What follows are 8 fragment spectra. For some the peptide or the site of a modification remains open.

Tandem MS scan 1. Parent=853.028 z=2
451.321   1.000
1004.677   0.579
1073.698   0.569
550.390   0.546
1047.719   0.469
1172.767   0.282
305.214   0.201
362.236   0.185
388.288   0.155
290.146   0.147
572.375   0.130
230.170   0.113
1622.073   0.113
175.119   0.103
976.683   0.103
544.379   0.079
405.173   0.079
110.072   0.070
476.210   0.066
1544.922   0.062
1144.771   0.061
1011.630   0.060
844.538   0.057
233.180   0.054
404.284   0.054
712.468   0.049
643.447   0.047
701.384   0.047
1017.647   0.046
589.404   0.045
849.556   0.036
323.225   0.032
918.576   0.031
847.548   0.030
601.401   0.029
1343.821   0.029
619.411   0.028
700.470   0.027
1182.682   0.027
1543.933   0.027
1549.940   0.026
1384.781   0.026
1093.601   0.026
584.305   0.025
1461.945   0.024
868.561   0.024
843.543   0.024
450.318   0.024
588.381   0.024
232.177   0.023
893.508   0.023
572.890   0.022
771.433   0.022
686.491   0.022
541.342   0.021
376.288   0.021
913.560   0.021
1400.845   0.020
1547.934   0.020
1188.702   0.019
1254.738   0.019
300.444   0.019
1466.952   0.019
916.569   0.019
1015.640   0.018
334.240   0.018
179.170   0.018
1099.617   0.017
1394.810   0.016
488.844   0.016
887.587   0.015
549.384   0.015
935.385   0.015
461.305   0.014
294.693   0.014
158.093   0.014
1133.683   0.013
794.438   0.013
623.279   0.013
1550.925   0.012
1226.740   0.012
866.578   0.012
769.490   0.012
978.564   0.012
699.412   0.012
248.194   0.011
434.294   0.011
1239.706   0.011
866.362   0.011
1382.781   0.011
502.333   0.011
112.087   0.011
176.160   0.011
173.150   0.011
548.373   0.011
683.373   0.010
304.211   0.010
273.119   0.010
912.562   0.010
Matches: {"[+304.2071]-GPLK[+304.2071]C[+47.9847]VK[+304.2071]": "probable"}
Mods: a TMTpro tag on the N-terminus, a TMTpro tag on K4, trioxidation on C5 and a TMTpro tag on K7
Explained intensity: 45%
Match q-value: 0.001
Measured neutral mass: 1704.041 Da
Order not fixed by the main ion series: P2-L3
Explained peaks:
m/z 451.321: y1 +K[+304.2071]
m/z 550.390: y2 +V
m/z 701.384: y3 +C[+47.9847]
m/z 1133.683: y4 +K[+304.2071]
m/z 1343.821: y6 +PL
m/z 362.236: b1 +[+304.2071]-G
m/z 572.375: b3 +PL
m/z 1004.677: b4 +K[+304.2071]
m/z 1254.738: b6 +C[+47.9847]V
m/z 434.294: y1-NH3
m/z 683.373: y3-H2O
m/z 334.240: a1
m/z 544.379: a3
m/z 976.683: a4
m/z 1226.740: a6
m/z 643.447: int. PLK[+304.2071]
m/z 794.438: int. PLK[+304.2071]C[+47.9847]
m/z 893.508: int. PLK[+304.2071]C[+47.9847]V
m/z 305.214: whole tag

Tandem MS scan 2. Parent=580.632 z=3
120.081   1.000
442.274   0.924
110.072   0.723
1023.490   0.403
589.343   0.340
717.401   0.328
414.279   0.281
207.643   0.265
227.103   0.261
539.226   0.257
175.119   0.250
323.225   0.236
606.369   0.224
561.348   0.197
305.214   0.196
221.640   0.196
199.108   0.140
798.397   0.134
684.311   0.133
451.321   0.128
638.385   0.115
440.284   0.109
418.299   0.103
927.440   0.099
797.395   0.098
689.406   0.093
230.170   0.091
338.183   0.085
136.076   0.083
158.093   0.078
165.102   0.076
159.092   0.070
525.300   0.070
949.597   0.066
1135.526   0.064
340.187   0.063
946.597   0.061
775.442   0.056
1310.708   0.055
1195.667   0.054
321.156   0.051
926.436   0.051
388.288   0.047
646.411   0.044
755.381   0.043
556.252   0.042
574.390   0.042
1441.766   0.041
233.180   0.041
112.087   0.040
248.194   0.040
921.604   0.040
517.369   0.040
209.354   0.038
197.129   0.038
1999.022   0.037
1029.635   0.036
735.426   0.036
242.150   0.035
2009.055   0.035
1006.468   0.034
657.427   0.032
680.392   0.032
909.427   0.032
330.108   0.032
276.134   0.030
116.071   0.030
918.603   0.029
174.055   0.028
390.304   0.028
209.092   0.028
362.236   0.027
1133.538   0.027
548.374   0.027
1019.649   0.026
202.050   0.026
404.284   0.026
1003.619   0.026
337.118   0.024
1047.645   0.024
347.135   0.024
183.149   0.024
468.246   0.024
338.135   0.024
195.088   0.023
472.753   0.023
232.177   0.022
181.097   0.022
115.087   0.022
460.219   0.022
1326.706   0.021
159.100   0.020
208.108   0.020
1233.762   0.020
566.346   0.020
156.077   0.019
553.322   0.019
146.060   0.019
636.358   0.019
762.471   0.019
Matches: {"[+304.2071]-HFQPEIQW[+31.9898]YR": "probable"}
Mods: a TMTpro tag on the N-terminus and dioxidation on W8
Explained intensity: 66%
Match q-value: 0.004
Measured neutral mass: 1738.874 Da
Order not fixed by the main ion series: none
Explained peaks:
m/z 175.119: y1 +R
m/z 338.183: y2 +Y
m/z 556.252: y3 +W[+31.9898]
m/z 684.311: y4 +Q
m/z 797.395: y5 +I
m/z 926.436: y6 +E
m/z 1023.490: y7 +P
m/z 442.274: b1 +[+304.2071]-H
m/z 221.640: b1++
m/z 589.343: b2 +F
m/z 717.401: b3 +Q
m/z 158.093: y1-NH3
m/z 321.156: y2-NH3
m/z 539.226: y3-NH3
m/z 1006.468: y7-NH3
m/z 1133.538: y8-H2O
m/z 414.279: a1
m/z 561.348: a2
m/z 689.406: a3
m/z 199.108: int. PE-CO
m/z 209.092: int. PE-H2O
m/z 227.103: int. PE
m/z 242.150: int. IQ
m/z 276.134: int. FQ
m/z 340.187: int. PEI
m/z 347.135: int. QW[+31.9898]
m/z 460.219: int. IQW[+31.9898]
m/z 468.246: int. QPEI
m/z 110.072: immonium H
m/z 112.087: immonium R-NH3
m/z 120.081: immonium F
m/z 136.076: immonium Y
m/z 159.092: immonium W
m/z 305.214: whole tag

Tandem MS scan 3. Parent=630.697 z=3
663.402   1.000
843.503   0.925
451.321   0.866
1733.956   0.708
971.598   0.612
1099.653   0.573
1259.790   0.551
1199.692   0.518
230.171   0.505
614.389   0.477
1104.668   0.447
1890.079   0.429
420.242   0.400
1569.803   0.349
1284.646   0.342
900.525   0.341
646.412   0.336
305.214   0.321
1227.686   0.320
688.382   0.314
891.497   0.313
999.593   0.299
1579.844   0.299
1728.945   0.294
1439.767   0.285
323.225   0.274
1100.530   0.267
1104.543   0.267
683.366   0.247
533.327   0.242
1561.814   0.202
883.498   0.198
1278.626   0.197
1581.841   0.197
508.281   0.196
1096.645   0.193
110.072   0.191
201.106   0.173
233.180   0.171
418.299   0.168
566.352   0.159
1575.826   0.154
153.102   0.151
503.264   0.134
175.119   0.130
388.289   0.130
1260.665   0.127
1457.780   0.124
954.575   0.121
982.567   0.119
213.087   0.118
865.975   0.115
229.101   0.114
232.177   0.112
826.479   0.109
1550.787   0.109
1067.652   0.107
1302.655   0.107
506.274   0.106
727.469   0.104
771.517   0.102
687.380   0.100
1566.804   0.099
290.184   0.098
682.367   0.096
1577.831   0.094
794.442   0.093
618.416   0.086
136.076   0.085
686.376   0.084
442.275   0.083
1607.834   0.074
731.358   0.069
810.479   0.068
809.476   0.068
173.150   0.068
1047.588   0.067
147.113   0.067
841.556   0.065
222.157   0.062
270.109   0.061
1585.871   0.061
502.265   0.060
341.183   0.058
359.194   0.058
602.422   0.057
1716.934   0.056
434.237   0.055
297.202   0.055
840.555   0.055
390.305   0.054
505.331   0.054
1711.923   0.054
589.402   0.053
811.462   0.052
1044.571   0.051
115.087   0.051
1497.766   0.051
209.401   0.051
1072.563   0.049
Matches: {"[+304.2071]-LGRPDGVPMPDK[+304.2071]": "confident"}
Mods: a TMTpro tag on the N-terminus and a TMTpro tag on K12
Explained intensity: 37%
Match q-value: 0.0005
Measured neutral mass: 1889.069 Da
Order not fixed by the main ion series: G2-D5
Explained peaks:
m/z 451.321: y1 +K[+304.2071]
m/z 566.352: y2 +D
m/z 663.402: y3 +P
m/z 794.442: y4 +M
m/z 891.497: y5 +P
m/z 1047.588: y7 +GV
m/z 418.299: b1 +[+304.2071]-L
m/z 843.503: b5
m/z 900.525: b6 +G
m/z 999.593: b7 +V
m/z 1096.645: b8 +P
m/z 1227.686: b9 +M
m/z 1439.767: b11 +PD
m/z 826.479: b5-NH3
m/z 883.498: b6-NH3
m/z 982.567: b7-NH3
m/z 390.305: a1
m/z 971.598: a7
m/z 1199.692: a9
m/z 1890.079: precursor
m/z 270.109: int. PDG
m/z 305.214: whole tag

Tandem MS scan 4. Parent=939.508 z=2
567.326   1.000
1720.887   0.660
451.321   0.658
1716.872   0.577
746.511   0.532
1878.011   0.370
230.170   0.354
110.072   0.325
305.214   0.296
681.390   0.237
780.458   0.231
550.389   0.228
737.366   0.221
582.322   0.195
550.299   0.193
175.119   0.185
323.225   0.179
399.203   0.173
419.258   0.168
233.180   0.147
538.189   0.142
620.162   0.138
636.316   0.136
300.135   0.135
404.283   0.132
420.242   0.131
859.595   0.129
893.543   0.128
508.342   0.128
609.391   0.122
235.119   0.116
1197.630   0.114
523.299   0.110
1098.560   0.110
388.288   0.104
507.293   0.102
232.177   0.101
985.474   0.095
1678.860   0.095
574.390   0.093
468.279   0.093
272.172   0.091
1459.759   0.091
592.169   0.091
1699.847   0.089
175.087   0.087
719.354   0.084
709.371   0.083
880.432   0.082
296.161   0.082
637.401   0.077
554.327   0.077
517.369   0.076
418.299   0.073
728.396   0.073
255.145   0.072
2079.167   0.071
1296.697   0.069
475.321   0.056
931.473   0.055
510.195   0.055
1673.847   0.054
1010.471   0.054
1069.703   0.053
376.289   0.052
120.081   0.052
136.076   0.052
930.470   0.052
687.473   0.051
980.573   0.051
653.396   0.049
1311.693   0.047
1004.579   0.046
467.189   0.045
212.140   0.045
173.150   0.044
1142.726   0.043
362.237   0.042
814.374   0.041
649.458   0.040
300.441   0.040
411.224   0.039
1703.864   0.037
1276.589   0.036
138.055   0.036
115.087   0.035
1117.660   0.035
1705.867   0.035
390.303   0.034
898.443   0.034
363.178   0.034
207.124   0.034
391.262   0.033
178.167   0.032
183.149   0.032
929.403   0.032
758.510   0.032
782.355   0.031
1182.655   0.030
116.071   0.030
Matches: {"[+304.2071]-NYVVLSW[+15.9949]EPPTPR": "probable"}
Mods: a TMTpro tag on the N-terminus and oxidation on W7
Explained intensity: 33%
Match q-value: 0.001
Measured neutral mass: 1877.001 Da
Order not fixed by the main ion series: P9-T11
Explained peaks:
m/z 175.119: y1 +R
m/z 272.172: y2 +P
m/z 567.326: y5 +PPT
m/z 898.443: y7 +W[+15.9949]E
m/z 985.474: y8 +S
m/z 1098.560: y9 +L
m/z 1197.630: y10 +V
m/z 1296.697: y11 +V
m/z 1459.759: y12 +Y
m/z 419.258: b1 +[+304.2071]-N
m/z 582.322: b2 +Y
m/z 681.390: b3 +V
m/z 780.458: b4 +V
m/z 893.543: b5 +L
m/z 980.573: b6 +S
m/z 1182.655: b7 +W[+15.9949]
m/z 1311.693: b8 +E
m/z 255.145: y2-NH3
m/z 550.299: y5-NH3
m/z 880.432: y7-H2O
m/z 391.262: a1
m/z 554.327: a2
m/z 653.396: a3
m/z 1878.011: precursor
m/z 296.161: int. PPT
m/z 136.076: immonium Y
m/z 305.214: whole tag

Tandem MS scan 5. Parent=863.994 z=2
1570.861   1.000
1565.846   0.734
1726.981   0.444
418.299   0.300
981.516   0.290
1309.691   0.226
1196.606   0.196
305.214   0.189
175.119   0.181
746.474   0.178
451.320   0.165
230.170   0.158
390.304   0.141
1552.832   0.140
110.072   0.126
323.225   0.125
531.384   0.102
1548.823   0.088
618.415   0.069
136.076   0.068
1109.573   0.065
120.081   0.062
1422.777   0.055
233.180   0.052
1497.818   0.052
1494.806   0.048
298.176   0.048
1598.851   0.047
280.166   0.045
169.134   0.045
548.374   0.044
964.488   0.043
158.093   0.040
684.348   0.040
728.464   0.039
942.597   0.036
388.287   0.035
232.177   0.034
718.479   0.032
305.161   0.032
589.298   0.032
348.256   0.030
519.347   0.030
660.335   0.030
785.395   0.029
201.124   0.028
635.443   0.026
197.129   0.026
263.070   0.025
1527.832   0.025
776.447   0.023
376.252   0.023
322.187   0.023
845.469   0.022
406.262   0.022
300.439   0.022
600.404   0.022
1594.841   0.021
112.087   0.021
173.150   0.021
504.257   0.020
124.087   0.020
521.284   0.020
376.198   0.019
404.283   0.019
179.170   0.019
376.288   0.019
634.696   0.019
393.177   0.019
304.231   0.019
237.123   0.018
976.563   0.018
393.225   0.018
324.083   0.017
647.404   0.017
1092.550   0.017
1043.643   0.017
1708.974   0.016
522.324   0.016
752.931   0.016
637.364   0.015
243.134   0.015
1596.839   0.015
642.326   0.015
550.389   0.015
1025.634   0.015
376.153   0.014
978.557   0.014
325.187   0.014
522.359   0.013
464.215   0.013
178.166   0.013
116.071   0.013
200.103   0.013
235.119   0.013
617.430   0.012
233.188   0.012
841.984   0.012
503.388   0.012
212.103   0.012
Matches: {"[+304.2071]-LLSQPVTYQAFR": "confident"}
Mods: a TMTpro tag on the N-terminus
Explained intensity: 46%
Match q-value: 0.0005
Measured neutral mass: 1725.973 Da
Order not fixed by the main ion series: P5-V6
Explained peaks:
m/z 175.119: y1 +R
m/z 322.187: y2 +F
m/z 393.225: y3 +A
m/z 521.284: y4 +Q
m/z 684.348: y5 +Y
m/z 785.395: y6 +T
m/z 981.516: y8 +PV
m/z 1109.573: y9 +Q
m/z 1196.606: y10 +S
m/z 1309.691: y11 +L
m/z 418.299: b1 +[+304.2071]-L
m/z 531.384: b2 +L
m/z 618.415: b3 +S
m/z 746.474: b4 +Q
m/z 942.597: b6 +PV
m/z 1043.643: b7 +T
m/z 158.093: y1-NH3
m/z 305.161: y2-NH3
m/z 376.198: y3-NH3
m/z 504.257: y4-NH3
m/z 964.488: y8-NH3
m/z 1092.550: y9-NH3
m/z 600.404: b3-H2O
m/z 728.464: b4-H2O
m/z 1025.634: b7-H2O
m/z 390.304: a1
m/z 503.388: a2
m/z 718.479: a4
m/z 1726.981: precursor
m/z 280.166: int. PVT-H2O
m/z 298.176: int. PVT
m/z 325.187: int. QPV
m/z 393.177: int. TYQ
m/z 464.215: int. TYQA
m/z 589.298: int. PVTYQ
m/z 660.335: int. PVTYQA
m/z 112.087: immonium R-NH3
m/z 120.081: immonium F
m/z 136.076: immonium Y
m/z 305.214: whole tag

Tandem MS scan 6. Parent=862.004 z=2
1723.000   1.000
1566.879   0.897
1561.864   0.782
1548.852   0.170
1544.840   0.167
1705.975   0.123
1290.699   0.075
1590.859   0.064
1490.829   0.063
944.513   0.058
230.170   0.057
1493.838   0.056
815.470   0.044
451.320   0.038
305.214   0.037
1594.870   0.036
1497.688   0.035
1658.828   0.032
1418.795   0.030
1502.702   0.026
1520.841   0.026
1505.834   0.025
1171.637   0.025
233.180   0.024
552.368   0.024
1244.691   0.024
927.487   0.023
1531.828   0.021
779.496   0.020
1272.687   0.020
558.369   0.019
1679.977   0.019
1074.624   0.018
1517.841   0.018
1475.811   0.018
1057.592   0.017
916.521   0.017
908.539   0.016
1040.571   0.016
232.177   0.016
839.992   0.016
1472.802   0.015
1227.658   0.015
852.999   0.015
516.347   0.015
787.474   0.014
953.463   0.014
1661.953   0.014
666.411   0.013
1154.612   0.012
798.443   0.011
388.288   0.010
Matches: {"[+304.2071]-PRQEELNTK[+304.2071]": "probable"}
Mods: a TMTpro tag on the N-terminus and a TMTpro tag on K9
Explained intensity: 34%
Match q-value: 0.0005
Measured neutral mass: 1721.993 Da
Order not fixed by the main ion series: P1-R2, Q3-E4
Explained peaks:
m/z 451.320: y1 +K[+304.2071]
m/z 552.368: y2 +T
m/z 666.411: y3 +N
m/z 779.496: y4 +L
m/z 908.539: y5 +E
m/z 558.369: b2 +[+304.2071]-PR
m/z 815.470: b4 +QE
m/z 944.513: b5 +E
m/z 1057.592: b6 +L
m/z 1171.637: b7 +N
m/z 1272.687: b8 +T
m/z 798.443: b4-NH3
m/z 927.487: b5-NH3
m/z 1040.571: b6-NH3
m/z 1154.612: b7-NH3
m/z 787.474: a4
m/z 916.521: a5
m/z 1244.691: a8
m/z 852.999: precursor-H2O++
m/z 1723.000: precursor
m/z 305.214: whole tag

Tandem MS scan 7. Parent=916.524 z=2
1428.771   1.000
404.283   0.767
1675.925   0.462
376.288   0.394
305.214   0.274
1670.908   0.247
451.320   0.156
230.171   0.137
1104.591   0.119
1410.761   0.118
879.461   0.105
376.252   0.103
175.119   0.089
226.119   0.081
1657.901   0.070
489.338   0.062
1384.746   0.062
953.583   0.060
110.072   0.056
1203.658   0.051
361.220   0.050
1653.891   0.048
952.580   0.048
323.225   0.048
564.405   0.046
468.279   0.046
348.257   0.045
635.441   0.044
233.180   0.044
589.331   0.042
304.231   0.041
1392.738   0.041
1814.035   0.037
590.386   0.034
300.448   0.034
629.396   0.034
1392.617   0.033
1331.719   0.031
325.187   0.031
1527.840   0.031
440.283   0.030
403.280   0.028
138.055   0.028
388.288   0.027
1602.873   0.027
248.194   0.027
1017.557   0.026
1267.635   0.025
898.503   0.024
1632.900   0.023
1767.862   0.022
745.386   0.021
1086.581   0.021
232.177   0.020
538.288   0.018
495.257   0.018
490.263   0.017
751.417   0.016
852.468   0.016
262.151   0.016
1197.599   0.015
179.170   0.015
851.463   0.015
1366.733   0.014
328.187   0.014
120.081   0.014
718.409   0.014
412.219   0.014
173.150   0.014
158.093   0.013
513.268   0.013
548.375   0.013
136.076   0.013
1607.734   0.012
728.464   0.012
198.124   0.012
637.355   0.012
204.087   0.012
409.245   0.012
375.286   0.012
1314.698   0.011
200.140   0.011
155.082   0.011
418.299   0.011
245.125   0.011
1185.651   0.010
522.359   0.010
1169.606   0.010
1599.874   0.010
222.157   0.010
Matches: {"[+304.2071]-VPQVSTP[+15.9949]TLVEVSR": "possible"}
Measured neutral mass: 1831.033 Da
Explained peaks:
m/z 175.119: y1 +R
m/z 262.151: y2 +S
m/z 361.220: y3 +V
m/z 490.263: y4 +E
m/z 589.331: y5 +V
m/z 1017.557: y9
m/z 1104.591: y10 +S
m/z 1203.658: y11 +V
m/z 1331.719: y12 +Q
m/z 1428.771: y13 +P
m/z 404.283: b1 +[+304.2071]-V
m/z 629.396: b3 +PQ
m/z 728.464: b4 +V
m/z 158.093: y1-NH3
m/z 245.125: y2-NH3
m/z 898.503: y8-H2O
m/z 1086.581: y10-H2O
m/z 1185.651: y11-H2O
m/z 1314.698: y12-NH3
m/z 1410.761: y13-H2O
m/z 376.288: a1
m/z 198.124: int. PQ-CO
m/z 226.119: int. PQ
m/z 325.187: int. PQV
m/z 328.187: int. P[+15.9949]TL
m/z 412.219: int. PQVS
m/z 513.268: int. PQVST
m/z 305.214: whole tag

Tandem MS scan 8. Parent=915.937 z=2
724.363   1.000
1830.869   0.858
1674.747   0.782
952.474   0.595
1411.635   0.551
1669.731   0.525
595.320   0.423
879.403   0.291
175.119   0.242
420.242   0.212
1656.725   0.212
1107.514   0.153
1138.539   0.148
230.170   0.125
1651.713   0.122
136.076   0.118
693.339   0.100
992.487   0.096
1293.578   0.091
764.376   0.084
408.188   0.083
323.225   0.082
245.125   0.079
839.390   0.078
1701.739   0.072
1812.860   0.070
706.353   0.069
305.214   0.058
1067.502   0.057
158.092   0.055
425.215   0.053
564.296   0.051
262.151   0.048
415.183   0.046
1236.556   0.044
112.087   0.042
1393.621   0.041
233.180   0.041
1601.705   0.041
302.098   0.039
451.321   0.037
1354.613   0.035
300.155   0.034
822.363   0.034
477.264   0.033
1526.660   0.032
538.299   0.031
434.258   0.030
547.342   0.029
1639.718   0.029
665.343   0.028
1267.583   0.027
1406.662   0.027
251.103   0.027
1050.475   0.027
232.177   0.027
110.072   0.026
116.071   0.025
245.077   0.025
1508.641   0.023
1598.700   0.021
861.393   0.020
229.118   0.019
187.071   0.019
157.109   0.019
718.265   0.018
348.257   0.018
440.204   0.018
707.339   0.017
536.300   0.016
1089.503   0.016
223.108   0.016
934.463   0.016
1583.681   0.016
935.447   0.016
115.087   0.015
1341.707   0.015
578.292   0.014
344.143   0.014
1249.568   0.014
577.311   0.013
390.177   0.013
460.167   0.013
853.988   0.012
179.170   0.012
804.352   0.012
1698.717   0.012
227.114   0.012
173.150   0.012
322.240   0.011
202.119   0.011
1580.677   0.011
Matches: {"[+304.2071]-N[+0.9840]GSEADIDEGLYSR": "confident"}
Mods: a TMTpro tag on the N-terminus and deamidation on N1
Explained intensity: 71%
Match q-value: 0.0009
Measured neutral mass: 1829.859 Da
Order not fixed by the main ion series: none
Explained peaks:
m/z 175.119: y1 +R
m/z 262.151: y2 +S
m/z 425.215: y3 +Y
m/z 538.299: y4 +L
m/z 595.320: y5 +G
m/z 724.363: y6 +E
m/z 839.390: y7 +D
m/z 952.474: y8 +I
m/z 1067.502: y9 +D
m/z 1138.539: y10 +A
m/z 1267.583: y11 +E
m/z 1354.613: y12 +S
m/z 1411.635: y13 +G
m/z 420.242: b1 +[+304.2071]-N[+0.9840]
m/z 477.264: b2 +G
m/z 564.296: b3 +S
m/z 693.339: b4 +E
m/z 764.376: b5 +A
m/z 879.403: b6 +D
m/z 992.487: b7 +I
m/z 1107.514: b8 +D
m/z 1236.556: b9 +E
m/z 1293.578: b10 +G
m/z 1406.662: b11 +L
m/z 157.109: y1-H2O
m/z 158.092: y1-NH3
m/z 245.125: y2-NH3
m/z 408.188: y3-NH3
m/z 577.311: y5-H2O
m/z 578.292: y5-NH3
m/z 706.353: y6-H2O
m/z 707.339: y6-NH3
m/z 822.363: y7-NH3
m/z 934.463: y8-H2O
m/z 935.447: y8-NH3
m/z 1050.475: y9-NH3
m/z 1249.568: y11-H2O
m/z 1393.621: y13-H2O
m/z 861.393: b6-H2O
m/z 1089.503: b8-H2O
m/z 1639.718: b13-NH3
m/z 536.300: a3
m/z 665.343: a4
m/z 1830.869: precursor
m/z 187.071: int. AD
m/z 223.108: int. YS-CO
m/z 229.118: int. DI
m/z 245.077: int. DE
m/z 251.103: int. YS
m/z 300.155: int. ADI
m/z 302.098: int. DEG
m/z 344.143: int. DID
m/z 415.183: int. ADID
m/z 112.087: immonium R-NH3
m/z 136.076: immonium Y
m/z 305.214: whole tag

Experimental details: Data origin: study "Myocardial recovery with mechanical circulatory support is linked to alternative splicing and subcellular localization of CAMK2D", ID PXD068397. Sampled organism(s): Homo sapiens. Peptides were produced with trypsin as the protease. Data acquired on Q Exactive HF-X. Fragment peaks have been charge-reduced to 1+ wherever their charge could be determined.